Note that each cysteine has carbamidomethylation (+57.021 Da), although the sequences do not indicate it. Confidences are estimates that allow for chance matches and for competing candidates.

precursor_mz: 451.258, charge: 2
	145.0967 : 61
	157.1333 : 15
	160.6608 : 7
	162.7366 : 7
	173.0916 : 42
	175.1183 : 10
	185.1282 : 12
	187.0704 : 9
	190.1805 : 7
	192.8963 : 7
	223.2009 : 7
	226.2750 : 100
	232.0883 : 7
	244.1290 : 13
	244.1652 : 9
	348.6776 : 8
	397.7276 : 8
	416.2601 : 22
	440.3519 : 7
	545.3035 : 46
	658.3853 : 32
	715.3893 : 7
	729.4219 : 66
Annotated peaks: a2 (145.0967), internal-AI-CO (157.1333), b2 (173.0916), y1 (175.1183), internal-AI (185.1282), b3 (244.1290), y4 (416.2601), y5 (545.3035), y6 (658.3853), y7 (729.4219)
Best match: TAAIEAAVR (confidence 99%)
Mods: none | Monoisotopic mass: 900.5029 Da | Intensity explained: 63% | Precursor neutral mass: 900.501 Da | Residues whose order the peaks leave open: T1-A2, A6-V8

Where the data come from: Species in the dataset: Synechocystis sp. PCC 6803 and Chlamydomonas reinhardtii. Sample details: extract: co-immunoprecipitation eluate, in-gel trypsin digest. Digestion of the proteins employed trypsin. Fragmentation | HCD.